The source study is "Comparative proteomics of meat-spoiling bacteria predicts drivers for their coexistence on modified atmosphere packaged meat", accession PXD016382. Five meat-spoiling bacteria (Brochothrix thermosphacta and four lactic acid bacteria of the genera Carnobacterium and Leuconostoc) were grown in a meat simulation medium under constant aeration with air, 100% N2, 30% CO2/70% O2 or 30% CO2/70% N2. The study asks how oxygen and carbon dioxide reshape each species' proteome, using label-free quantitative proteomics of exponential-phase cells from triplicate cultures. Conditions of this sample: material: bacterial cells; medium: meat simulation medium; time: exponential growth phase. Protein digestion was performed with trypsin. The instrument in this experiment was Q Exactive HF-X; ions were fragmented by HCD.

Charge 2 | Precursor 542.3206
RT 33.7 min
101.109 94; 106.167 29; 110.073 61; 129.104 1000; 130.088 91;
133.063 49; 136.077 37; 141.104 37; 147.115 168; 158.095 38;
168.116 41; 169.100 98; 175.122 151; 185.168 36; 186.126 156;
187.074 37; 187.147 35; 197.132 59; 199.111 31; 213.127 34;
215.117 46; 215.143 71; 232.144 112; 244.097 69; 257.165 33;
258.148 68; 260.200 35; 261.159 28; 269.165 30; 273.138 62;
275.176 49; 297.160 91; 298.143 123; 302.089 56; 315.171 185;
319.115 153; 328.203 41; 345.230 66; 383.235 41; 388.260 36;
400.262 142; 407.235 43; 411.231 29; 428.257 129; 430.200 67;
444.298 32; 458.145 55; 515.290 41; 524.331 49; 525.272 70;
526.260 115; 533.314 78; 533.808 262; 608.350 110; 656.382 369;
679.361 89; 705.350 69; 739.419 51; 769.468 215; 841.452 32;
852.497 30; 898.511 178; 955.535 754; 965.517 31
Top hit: KGEIDPVIGR [confident]
Calculated mass: 1082.6084 Da
Error: +16.8 ppm
Cleavages seen: 8 of 9
Peaks accounted for:
101.109 94 <a1>; 106.167 29 <n/a>; 110.073 61 <n/a>; 129.104 1000 <n/a>; 130.088 91 <n/a>;
133.063 49 <n/a>; 136.077 37 <n/a>; 141.104 37 <n/a>; 147.115 168 <n/a>; 158.095 38 <y1-NH3>;
168.116 41 <b2-H2O>; 169.100 98 <b2-NH3>; 175.122 151 <y1>; 185.168 36 <n/a>; 186.126 156 <b2>;
187.074 37 <int. GE>; 187.147 35 <n/a>; 197.132 59 <int. PV>; 199.111 31 <n/a>; 213.127 34 <n/a>;
215.117 46 <y2-NH3>; 215.143 71 <n/a>; 232.144 112 <y2>; 244.097 69 <n/a>; 257.165 33 <n/a>;
258.148 68 <n/a>; 260.200 35 <n/a>; 261.159 28 <n/a>; 269.165 30 <n/a>; 273.138 62 <n/a>;
275.176 49 <n/a>; 297.160 91 <b3-H2O>; 298.143 123 <b3-NH3>; 302.089 56 <n/a>; 315.171 185 <b3>;
319.115 153 <n/a>; 328.203 41 <y3-NH3>; 345.230 66 <y3>; 383.235 41 <n/a>; 388.260 36 <n/a>;
400.262 142 <a4>; 407.235 43 <n/a>; 411.231 29 <b4-NH3>; 428.257 129 <b4>; 430.200 67 <n/a>;
444.298 32 <y4>; 458.145 55 <n/a>; 515.290 41 <n/a>; 524.331 49 <y5-NH3>; 525.272 70 <b5-H2O>;
526.260 115 <b5-NH3>; 533.314 78 <p-H2O 2+>; 533.808 262 <p-NH3 2+>; 608.350 110 <n/a>; 656.382 369 <y6>;
679.361 89 <n/a>; 705.350 69 <n/a>; 739.419 51 <n/a>; 769.468 215 <y7>; 841.452 32 <n/a>;
852.497 30 <b8>; 898.511 178 <y8>; 955.535 754 <y9>; 965.517 31 <n/a>